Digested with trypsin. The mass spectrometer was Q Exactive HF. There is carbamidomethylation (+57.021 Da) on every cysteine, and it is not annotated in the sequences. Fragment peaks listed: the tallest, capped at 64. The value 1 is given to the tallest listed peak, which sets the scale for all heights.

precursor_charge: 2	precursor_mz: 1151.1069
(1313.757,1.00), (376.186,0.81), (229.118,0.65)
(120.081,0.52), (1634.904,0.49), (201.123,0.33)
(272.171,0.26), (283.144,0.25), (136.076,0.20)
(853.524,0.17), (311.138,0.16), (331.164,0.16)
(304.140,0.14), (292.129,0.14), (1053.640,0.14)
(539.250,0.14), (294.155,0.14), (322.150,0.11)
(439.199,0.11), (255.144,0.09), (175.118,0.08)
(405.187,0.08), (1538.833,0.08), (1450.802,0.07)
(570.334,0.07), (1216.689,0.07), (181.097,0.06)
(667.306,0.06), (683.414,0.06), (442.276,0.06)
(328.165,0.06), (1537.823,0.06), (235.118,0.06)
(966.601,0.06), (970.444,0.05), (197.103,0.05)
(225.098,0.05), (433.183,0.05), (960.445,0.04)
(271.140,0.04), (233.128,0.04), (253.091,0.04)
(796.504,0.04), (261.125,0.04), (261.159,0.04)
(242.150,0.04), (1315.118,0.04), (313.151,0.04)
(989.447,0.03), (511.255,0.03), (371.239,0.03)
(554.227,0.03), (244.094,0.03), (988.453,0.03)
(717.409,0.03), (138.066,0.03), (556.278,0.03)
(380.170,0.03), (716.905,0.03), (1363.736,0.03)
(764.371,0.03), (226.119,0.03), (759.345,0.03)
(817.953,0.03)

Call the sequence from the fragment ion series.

Precursor m/z = 1151.1069, charge = 2+, neutral mass = 2300.199 Da.

The y series is read from the C-terminus and starts from water plus a proton (19.018):
y1 175.118: +156.100 = R
y2 272.171: +97.053 = P
y3 371.239: +99.068 = V
y4 442.276: +71.037 = A
y5 570.334: +128.058 = Q
y6 683.414: +113.080 = L/I
y7 796.504: +113.090 = L/I
y8 853.524: +57.020 = G
y9 966.601: +113.077 = L/I
y10 1053.640: +87.039 = S
y11 1216.689: +163.049 = Y
y12 1313.757: +97.068 = P
y13 1450.802: +137.045 = H
y15 1634.904: +184.102 = a gap consistent with A + L/I, or P + S
Last y -> MH+ (whole peptide): 666.30 = an unassigned stretch

b series, read from the N-terminus, beginning at a proton (1.007):
b2 229.118: +228.111 = a gap consistent with D + L/I, or E + V, or M + P
b3 376.186: +147.068 = F
b4 539.250: +163.064 = Y
b5 667.306: +128.056 = Q
b 988.453: +321.147 = an unassigned stretch

Reading, N- to C-terminus: <228.111>FYQ<184.102>HPYSLGLLQAVPR (unresolved stretches are given as masses). Each L may be isoleucine.

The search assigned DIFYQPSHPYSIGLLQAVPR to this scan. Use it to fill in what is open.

228.111 Da is DI, whose residues add up to 228.111.
184.102 Da is PS, whose residues add up to 184.085.
Peptide mass: 2300.195 Da (calculated).

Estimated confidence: near certain, 99%
Marked peaks:
120.081 immonium F
136.076 immonium Y
175.118 y1
197.103 internal-SH-CO
201.123 a2
225.098 internal-SH
226.119 internal-QP
229.118 b2
233.128 internal-PY-CO
235.118 internal-HP
242.150 internal-LQ
255.144 y2-NH3
261.125 internal-PY
261.159 internal-IF
272.171 y2
283.144 internal-FY-CO
292.129 internal-YQ
304.140 internal-PSH-H2O
311.138 internal-FY
313.151 internal-QPS
322.150 internal-PSH
371.239 y3
376.186 b3
439.199 internal-FYQ
442.276 y4
511.255 a4
539.250 b4
570.334 y5
667.306 b5
683.414 y6
716.905 y13-H2O^2
717.409 y13-H2O^2 iso1
796.504 y7
817.953 y15^2
853.524 y8
966.601 y9
970.444 b8-H2O
988.453 b8
1053.640 y10
1216.689 y11
1313.757 y12
1450.802 y13
1634.904 y15